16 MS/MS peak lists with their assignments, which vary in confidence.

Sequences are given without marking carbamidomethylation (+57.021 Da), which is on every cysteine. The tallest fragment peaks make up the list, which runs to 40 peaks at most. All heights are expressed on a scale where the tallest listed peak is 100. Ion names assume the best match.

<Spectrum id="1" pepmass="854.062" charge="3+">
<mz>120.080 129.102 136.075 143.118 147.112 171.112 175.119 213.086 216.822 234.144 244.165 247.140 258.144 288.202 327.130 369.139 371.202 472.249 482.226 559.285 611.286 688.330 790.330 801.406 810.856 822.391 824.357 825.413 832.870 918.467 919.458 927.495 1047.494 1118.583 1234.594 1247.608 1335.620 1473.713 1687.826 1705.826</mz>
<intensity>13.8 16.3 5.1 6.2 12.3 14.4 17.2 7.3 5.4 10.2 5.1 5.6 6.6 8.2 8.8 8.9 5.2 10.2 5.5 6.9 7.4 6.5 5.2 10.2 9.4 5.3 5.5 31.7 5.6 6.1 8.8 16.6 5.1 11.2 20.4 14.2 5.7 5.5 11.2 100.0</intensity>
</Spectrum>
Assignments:
y1 +R	175.119
y4 +EAP	472.249
y5 +S	559.285
y6 +E	688.330
y7 +L	801.406
b2 +LG	171.112
b3 +S	258.144
a2	143.118
Candidates, best first:
1. LGSEADVESQDPDSTNLLESEAPR picked at isotope +1 (prob. 0.85)
Modifications: none | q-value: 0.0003 | Neutral mass: 2559.164 Da (M+1 peak)

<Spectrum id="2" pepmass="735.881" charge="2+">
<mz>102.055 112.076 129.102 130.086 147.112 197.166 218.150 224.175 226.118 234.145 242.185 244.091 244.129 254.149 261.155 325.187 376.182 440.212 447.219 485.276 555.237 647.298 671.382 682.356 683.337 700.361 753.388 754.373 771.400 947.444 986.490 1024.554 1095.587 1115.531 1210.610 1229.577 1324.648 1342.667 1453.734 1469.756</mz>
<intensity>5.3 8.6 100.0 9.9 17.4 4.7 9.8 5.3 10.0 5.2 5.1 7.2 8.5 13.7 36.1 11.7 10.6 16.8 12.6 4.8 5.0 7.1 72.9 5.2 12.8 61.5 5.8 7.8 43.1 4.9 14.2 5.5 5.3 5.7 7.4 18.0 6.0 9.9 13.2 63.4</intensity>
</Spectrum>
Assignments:
y1 +K	147.112
y2 +N	261.155
y3 +D	376.182
y4 +A	447.219
y9	986.490
y10 +E	1115.531
y11 +N	1229.577
y12 +L	1342.667
b2 +KL	242.185
b4 +NE	485.276
b6 +SQ	700.361
b7 +A	771.400
b9 +PK[Formyl]	1024.554
b10 +A	1095.587
b11 +D	1210.610
b12 +N	1324.648
y1-18	129.102
y1-17	130.086
y2-17	244.129
b2-18	224.175
b6-18	682.356
b6-17	683.337
b7-18	753.388
b7-17	754.373
internal-NE	244.091
internal-PK[Formyl]	254.149
internal-APK[Formyl]	325.187
internal-PK[Formyl]AD	440.212
imm. E	102.055
Candidates, best first:
1. KLNESQAPK[Formyl]ADNK (prob. 0.90)
Modifications: formylation on K9 | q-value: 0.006 | Neutral mass: 1469.747 Da

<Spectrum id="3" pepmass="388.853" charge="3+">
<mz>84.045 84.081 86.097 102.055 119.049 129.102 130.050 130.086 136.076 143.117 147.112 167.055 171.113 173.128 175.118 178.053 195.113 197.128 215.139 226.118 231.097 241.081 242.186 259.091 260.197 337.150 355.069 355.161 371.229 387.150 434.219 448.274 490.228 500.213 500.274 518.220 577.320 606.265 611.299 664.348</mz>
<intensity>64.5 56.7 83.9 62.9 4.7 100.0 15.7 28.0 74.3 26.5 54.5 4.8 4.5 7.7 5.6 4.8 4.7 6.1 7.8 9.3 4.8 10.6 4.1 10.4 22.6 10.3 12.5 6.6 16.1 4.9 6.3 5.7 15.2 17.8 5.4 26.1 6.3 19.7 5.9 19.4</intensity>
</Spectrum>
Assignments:
y1 +K	147.112
y2 +I	260.197
b3 +ED[Dehydrated]K	355.161
b4 +Y	518.220
y1-18	129.102
y1-17	130.086
y2-18	242.186
y3-18	371.229
y4-18	500.274
b3-18	337.150
b4-18	500.213
a1	102.055
a4	490.228
internal-D[Dehydrated]K	226.118
internal-EE-28	231.097
internal-EE-18	241.081
internal-EE	259.091
imm. E-18	84.045
imm. K-17	84.081
imm. L/I	86.097
imm. Y	136.076
Candidates, best first:
1. ED[Dehydrated]KYEEEIK (prob. 0.55)
2. E[Dehydrated]DKYEEEIK (prob. 0.15)
3. EDKYEEE[Dehydrated]IK (prob. 0.10)
4. EDKYEE[Dehydrated]EIK (prob. 0.05)
Neutral mass: 1163.537 Da

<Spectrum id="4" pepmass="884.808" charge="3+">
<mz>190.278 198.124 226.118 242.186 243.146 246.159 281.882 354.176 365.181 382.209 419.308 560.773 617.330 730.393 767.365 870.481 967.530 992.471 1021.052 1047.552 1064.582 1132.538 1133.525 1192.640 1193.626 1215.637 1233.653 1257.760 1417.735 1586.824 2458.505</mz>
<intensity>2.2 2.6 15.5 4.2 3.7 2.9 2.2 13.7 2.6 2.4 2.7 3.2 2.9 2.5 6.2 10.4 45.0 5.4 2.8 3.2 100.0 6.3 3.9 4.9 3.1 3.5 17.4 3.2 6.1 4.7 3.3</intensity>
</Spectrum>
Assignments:
y2 +AR	246.159
y8	870.481
y9 +P	967.530
y10 +P	1064.582
y11 +Q	1192.640
y13 +PQ	1417.735
b2 +LK	242.186
b11	1233.653
b11^2	617.330
b14 +PQQ	1586.824
y10-17	1047.552
b11-18	1215.637
internal-PQ-28	198.124
internal-PQ	226.118
internal-PQQ	354.176
Candidates, best first:
1. LKPQPPQQTSQPQQPPPTQQAVAR picked at isotope +2 (prob. 0.90)
Modifications: none | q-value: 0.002 | Neutral mass: 2651.402 Da (M+2 peak)

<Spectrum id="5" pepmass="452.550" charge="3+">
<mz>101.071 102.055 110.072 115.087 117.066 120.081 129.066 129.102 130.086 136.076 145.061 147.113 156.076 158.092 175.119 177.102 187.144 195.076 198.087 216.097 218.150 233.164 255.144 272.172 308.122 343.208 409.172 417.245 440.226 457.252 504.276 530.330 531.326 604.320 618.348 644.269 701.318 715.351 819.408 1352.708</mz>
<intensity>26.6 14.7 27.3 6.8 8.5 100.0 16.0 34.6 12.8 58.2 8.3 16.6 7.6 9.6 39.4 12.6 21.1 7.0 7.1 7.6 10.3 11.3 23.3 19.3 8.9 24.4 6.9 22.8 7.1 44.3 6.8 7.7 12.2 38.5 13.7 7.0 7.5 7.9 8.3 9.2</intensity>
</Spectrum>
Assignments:
y1 +R	175.119
y2 +P	272.172
y3 +A	343.208
y4 +N	457.252
y5 +F	604.320
y7 +SQ	819.408
b2 +SG	145.061
b3 +Y	308.122
b4 +T	409.172
y1-17	158.092
y2-17	255.144
y4-17	440.226
y6-17	715.351
a2	117.066
internal-QS-18	198.087
internal-QS	216.097
imm. Q	101.071
imm. F	120.081
imm. Y	136.076
Candidates, best first:
1. SGYTQSQFNAPR (prob. 0.99)
Modifications: none | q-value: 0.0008 | Neutral mass: 1354.628 Da | Termini: one end was not made by the enzyme

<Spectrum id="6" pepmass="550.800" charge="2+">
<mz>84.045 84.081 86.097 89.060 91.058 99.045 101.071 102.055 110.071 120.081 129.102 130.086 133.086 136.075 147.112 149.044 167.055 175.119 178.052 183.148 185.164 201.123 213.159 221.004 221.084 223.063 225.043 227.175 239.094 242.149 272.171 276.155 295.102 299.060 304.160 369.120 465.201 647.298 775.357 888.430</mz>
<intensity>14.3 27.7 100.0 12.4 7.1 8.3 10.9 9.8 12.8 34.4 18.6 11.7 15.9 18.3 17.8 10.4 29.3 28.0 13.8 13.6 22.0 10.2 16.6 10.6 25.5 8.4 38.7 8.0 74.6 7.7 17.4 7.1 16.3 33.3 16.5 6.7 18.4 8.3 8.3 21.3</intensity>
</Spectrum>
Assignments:
y1 +R	175.119
y2 +E	304.160
y5 +VED	647.298
y6 +Q	775.357
b2 +VL	213.159
a2	185.164
imm. E-18	84.045
imm. L/I	86.097
imm. Q	101.071
imm. E	102.055
Candidates, best first:
1. VLLQVEDER (prob. 0.85)
Modifications: none | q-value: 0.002 | Neutral mass: 1099.585 Da | Termini: one end was not made by the enzyme

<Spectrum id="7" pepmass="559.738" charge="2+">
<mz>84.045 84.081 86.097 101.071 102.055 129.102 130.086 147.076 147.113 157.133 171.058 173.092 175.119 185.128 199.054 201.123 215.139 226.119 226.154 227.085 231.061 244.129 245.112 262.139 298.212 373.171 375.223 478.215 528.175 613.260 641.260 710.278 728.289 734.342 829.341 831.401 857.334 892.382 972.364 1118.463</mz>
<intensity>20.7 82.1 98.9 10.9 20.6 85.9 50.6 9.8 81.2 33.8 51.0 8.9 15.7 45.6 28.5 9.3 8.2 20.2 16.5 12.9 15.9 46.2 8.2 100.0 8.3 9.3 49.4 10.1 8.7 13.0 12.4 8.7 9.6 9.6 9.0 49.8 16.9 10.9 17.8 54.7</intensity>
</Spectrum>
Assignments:
y1 +K	147.113
y2 +D	262.139
y4 +SE	478.215
b5	528.175
b6 +L	641.260
b7 +S	728.289
b8 +E	857.334
b9 +D	972.364
y1-18	129.102
y1-17	130.086
y2-18	244.129
y2-17	245.112
y3-18	373.171
b2-18	227.085
b7-18	710.278
a6	613.260
a8	829.341
precursor	1118.463
internal-LS	201.123
imm. E-18	84.045
imm. K-17	84.081
imm. L/I	86.097
imm. E	102.055
Candidates, best first:
1. M[Oxidation]PE[Dehydrated]DGLSEDK (prob. 0.15)
2. M[Oxidation]PED[Dehydrated]GLSEDK (prob. 0.10)
Neutral mass: 1117.461 Da

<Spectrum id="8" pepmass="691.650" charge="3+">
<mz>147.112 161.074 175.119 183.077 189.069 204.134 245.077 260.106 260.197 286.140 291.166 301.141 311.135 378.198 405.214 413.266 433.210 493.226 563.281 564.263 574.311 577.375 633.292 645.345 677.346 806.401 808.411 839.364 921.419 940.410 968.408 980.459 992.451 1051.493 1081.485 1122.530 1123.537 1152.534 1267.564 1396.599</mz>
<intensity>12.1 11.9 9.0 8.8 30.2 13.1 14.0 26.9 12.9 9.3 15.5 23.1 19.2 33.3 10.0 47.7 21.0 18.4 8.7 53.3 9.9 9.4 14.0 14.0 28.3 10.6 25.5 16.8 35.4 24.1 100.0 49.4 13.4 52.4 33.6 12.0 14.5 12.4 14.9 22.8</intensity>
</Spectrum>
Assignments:
y1 +K	147.112
y7	806.401
y11	1152.534
Candidates, best first:
1. SEVKTYDPSGDSTLPTCSK picked at isotope +1 (prob. 0.40)
Neutral mass: 2071.928 Da (M+1 peak)

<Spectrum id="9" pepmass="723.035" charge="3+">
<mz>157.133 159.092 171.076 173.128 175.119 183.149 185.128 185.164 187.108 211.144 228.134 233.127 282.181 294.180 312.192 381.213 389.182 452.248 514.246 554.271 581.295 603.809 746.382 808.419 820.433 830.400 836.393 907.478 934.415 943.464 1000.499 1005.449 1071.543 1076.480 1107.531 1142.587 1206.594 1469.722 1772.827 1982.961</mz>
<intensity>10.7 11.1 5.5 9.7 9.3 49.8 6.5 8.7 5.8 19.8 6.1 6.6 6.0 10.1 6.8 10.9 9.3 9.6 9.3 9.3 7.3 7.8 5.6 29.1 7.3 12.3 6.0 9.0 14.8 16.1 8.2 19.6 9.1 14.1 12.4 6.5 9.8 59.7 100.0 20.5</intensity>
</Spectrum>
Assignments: nothing assigned
Candidates, best first: none found
Neutral mass: 2166.083 Da

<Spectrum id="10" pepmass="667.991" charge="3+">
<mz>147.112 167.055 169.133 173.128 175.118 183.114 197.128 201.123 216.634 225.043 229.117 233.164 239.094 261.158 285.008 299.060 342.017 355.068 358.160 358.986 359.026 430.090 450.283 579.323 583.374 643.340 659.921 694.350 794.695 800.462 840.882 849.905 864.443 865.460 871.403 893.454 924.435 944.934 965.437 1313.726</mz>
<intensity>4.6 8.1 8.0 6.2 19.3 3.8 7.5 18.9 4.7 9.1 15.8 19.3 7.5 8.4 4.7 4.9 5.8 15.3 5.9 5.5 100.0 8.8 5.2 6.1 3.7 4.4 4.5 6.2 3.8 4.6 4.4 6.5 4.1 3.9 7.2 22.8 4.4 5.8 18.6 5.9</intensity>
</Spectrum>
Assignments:
y1 +R	175.118
y3 +FK	450.283
y4 +E	579.323
y5 +D	694.350
y7 +TE	924.435
y15^2	871.403
y16^2 +F	944.934
b2 +LF	261.158
b9	965.437
a2	233.164
Candidates, best first:
1. LFVGNLPADITEDEFKR, carrying a calcium ion in place of two protons (+37.947 Da) at an undetermined site (prob. 0.90)
Neutral mass: 2000.951 Da

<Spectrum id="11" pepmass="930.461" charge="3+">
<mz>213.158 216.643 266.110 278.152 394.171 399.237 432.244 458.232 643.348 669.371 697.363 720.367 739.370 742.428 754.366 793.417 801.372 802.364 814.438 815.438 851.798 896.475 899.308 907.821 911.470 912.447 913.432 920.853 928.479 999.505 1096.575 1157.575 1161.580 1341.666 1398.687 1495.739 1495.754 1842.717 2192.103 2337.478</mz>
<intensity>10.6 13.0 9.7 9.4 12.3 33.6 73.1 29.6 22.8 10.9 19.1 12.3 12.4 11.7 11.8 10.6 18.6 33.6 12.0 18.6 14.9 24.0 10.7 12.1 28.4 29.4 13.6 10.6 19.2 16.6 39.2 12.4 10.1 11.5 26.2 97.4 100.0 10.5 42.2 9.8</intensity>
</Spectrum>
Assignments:
y4	458.232
y6 +GK	643.348
y7 +V	742.428
y9 +GE	928.479
y10 +A	999.505
y12 +GT	1157.575
y14 +PS	1341.666
y15 +G	1398.687
y16 +P	1495.754
y23	2192.103
y23^2	1096.575
y9-17	911.470
y16-18^2	739.370
Candidates, best first:
1. GEQGPAGPPGFQGLPGPSGTAGEVGKPGER picked at isotope +1 (prob. 0.90)
Modifications: none | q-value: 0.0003 | Neutral mass: 2788.361 Da (M+1 peak)

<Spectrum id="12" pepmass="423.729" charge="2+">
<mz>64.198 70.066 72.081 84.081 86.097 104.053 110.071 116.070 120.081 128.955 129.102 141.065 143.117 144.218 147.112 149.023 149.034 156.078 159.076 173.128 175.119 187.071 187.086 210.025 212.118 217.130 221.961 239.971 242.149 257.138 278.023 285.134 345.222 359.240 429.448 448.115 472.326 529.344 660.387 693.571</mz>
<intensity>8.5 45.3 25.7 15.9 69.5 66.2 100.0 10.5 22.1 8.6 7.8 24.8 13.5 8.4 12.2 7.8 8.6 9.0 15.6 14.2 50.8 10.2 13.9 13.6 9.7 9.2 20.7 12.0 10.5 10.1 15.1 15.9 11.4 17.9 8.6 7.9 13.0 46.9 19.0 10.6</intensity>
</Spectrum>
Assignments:
y1 +R	175.119
y3 +AI	359.240
y4 +I	472.326
y5 +G	529.344
y6 +M	660.387
b2 +AD	187.071
a2	159.076
internal-GIA	242.149
imm. L/I	86.097
imm. M	104.053
Candidates, best first:
1. ADMGIAIR (prob. 0.99)
Modifications: none | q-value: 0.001 | Neutral mass: 845.443 Da | Termini: one end was not made by the enzyme

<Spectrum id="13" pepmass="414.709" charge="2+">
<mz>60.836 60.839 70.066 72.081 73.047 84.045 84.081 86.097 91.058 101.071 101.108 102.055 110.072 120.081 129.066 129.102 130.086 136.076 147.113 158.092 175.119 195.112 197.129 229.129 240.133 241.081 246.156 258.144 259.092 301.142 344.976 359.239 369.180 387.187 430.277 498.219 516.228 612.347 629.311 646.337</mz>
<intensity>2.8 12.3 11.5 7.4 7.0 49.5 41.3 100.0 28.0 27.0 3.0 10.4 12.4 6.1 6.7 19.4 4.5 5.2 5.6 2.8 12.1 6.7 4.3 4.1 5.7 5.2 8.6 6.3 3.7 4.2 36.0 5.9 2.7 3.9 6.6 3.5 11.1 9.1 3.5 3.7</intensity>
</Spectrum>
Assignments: nothing assigned
Candidates, best first: no peptide assigned
Neutral mass: 827.403 Da

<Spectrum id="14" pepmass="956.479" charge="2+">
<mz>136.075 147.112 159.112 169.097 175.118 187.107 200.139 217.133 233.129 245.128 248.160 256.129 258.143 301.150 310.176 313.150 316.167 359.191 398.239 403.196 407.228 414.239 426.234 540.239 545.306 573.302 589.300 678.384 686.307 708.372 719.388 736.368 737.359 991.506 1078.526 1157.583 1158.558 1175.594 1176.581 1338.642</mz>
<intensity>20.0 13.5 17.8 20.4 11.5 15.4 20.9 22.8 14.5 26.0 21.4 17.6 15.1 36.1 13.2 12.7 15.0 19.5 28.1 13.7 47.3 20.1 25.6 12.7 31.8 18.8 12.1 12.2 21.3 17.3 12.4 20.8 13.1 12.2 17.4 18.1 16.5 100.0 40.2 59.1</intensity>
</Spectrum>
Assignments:
y1 +K	147.112
y2 +T	248.160
y6	719.388
y9 +GSQ	991.506
y10 +S	1078.526
y11 +P	1175.594
y12 +Y	1338.642
b2 +FP	245.128
b3 +A	316.167
b4 +S	403.196
b6 +GL	573.302
b7 +Y	736.368
y3-18	359.191
y11-18	1157.583
y11-17	1158.558
a2	217.133
a6	545.306
a7	708.372
internal-PA	169.097
internal-PAS	256.129
internal-SGL	258.143
internal-PASG	313.150
internal-PASGL	426.234
internal-PASGLY	589.300
imm. Y	136.075
Candidates, best first:
1. FPASGLYPSGSQTQIETK picked at isotope +1 (prob. 0.99)
Modifications: none | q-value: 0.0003 | Neutral mass: 1910.943 Da (M+1 peak)

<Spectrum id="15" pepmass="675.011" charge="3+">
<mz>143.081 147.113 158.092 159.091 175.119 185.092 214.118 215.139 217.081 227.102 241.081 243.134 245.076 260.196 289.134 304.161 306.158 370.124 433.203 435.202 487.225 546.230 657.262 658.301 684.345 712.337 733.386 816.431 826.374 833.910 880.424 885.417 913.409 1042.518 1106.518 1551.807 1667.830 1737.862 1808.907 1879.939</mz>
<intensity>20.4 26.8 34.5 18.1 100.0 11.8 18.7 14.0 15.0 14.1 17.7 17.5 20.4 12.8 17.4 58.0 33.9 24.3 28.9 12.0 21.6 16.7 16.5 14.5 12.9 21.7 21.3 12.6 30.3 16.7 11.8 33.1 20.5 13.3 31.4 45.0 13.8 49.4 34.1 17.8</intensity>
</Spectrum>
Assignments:
y1 +R	175.119
y15	1551.807
y17 +AD	1737.862
y18 +A	1808.907
y19 +A	1879.939
b2 +AA	143.081
b3 +A	214.118
y1-17	158.092
Candidates, best first:
1. AAAAADGERPGPGPLLVGCSR picked at isotope +1 (prob. 0.25)
Neutral mass: 2022.011 Da (M+1 peak)

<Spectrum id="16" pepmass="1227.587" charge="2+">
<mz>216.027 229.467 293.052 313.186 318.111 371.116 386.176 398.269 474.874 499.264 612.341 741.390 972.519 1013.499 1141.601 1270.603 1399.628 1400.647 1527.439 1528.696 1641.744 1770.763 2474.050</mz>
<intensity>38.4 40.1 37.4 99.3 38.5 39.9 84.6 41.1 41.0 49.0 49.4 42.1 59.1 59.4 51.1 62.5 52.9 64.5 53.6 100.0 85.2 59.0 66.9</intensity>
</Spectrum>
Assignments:
y3 +ND[Dehydrated]R	386.176
y4 +I	499.264
y5 +L	612.341
y6 +E	741.390
y9 +GNT	1013.499
y11 +EQ	1270.603
y12 +E	1399.628
y13 +E	1528.696
y14 +L	1641.744
b3 +IAQ	313.186
Candidates, best first:
1. IAQLEEELEEEQGNTELIND[Dehydrated]R (prob. 0.85)
Modifications: dehydration on D20 | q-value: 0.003 | Neutral mass: 2453.159 Da

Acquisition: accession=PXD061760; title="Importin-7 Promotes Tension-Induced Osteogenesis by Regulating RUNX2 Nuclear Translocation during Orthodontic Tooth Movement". The sample analysed here came from Rattus norvegicus. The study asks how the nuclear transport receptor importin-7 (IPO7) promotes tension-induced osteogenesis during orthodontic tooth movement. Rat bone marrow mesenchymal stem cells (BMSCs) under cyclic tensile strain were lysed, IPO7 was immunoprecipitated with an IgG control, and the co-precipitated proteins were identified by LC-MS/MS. Proteolysis: trypsin. Instrument: Q Exactive. Peaks come from MaxQuant's processed lists, in which most multiply charged fragments are given as 1+.